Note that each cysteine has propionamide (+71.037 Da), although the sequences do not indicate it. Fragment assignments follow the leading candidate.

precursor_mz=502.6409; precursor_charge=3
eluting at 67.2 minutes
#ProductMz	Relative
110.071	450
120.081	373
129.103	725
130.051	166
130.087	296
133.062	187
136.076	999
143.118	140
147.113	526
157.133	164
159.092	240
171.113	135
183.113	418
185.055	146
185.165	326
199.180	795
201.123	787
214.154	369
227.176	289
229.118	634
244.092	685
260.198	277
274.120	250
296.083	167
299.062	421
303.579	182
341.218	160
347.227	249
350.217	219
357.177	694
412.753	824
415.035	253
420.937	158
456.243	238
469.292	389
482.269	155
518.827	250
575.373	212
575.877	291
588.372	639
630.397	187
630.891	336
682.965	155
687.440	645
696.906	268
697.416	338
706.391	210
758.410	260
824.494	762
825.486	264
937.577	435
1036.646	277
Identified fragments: [(147.113, "y1"), (260.198, "y2"), (347.227, "y3"), (588.372, "y6"), (687.440, "y7"), (824.494, "y8"), (412.753, "y8++"), (937.577, "y9"), (469.292, "y9++"), (1036.646, "y10"), (518.827, "y10++"), (575.373, "y11++"), (696.906, "y13++"), (229.118, "b2"), (357.177, "b3"), (129.103, "y1-H2O"), (130.087, "y1-NH3"), (630.397, "y12-H2O++"), (630.891, "y12-NH3++"), (201.123, "a2"), (244.092, "internal DQ"), (341.218, "internal QIV"), (350.217, "internal VIH"), (456.243, "internal DQIV"), (110.071, "immonium H"), (575.877, "y11++ M+1")]
Assignment: LDQIVIHVGALSLK
Confidence in the match: confident, 99%
Modifications: none
Chemical formula: C69H120N18O19
Theoretical neutral mass: 1504.8977 Da
Precursor error: +2.1 ppm
Bonds covered: 11 of 13
Source protein: N-acetylneuraminate lyase (NPL, Q29RY9)
Taxon: Bos taurus
Neutral mass: 1504.901 Da

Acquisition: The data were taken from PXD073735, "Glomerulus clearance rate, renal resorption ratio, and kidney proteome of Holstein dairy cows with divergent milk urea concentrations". Species of origin: Bos taurus. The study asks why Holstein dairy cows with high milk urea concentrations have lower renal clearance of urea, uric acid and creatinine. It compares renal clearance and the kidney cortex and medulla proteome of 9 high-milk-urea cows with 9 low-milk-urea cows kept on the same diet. The protease here was trypsin. Acquisition was done on Q Exactive HF.